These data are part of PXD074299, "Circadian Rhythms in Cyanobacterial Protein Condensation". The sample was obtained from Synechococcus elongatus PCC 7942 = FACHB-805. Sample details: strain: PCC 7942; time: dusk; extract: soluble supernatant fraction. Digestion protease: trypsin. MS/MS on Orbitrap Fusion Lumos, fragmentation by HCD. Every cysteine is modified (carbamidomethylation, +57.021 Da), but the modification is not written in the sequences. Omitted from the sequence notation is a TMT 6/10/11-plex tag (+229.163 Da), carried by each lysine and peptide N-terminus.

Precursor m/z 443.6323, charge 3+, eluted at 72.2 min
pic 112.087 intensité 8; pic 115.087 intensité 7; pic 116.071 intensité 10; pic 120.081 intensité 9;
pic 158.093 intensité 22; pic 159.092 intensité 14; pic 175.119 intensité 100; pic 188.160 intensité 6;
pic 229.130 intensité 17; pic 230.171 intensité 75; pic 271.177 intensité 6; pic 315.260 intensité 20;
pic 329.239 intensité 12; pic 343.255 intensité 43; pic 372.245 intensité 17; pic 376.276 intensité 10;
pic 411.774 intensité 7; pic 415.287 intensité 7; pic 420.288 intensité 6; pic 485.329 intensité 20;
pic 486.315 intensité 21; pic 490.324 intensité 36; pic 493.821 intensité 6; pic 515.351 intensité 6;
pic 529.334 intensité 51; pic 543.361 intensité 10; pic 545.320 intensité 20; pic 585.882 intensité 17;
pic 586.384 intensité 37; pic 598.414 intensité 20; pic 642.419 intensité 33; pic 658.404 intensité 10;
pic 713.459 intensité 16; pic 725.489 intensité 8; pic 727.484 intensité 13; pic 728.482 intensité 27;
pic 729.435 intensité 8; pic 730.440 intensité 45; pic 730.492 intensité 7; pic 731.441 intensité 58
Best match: LFPPLRK
Match probability: 99%
Other contenders: nothing close
Elemental formula: C59[13C]8H111N13[15N]2O12 | Monoisotopic mass: 1327.8746 Da | Precursor mass error: +0.4 ppm | Share of listed intensity explained: 27% | Bonds covered: 3 of 6 | Organism: Synechococcus elongatus | Precursor neutral mass: 1327.875 Da
Explained peaks: 112.087 is imm(R-17); 120.081 is imm(F); 230.171 is cleaved tag; 315.260 is a(1); 343.255 is b(1); 376.276 is y(1); 411.774 is y(5)-17^2+; 420.288 is y(5)^2+; 490.324 is b(2); 493.821 is y(6)^2+; 515.351 is y(2)-17; 725.489 is y(4)-17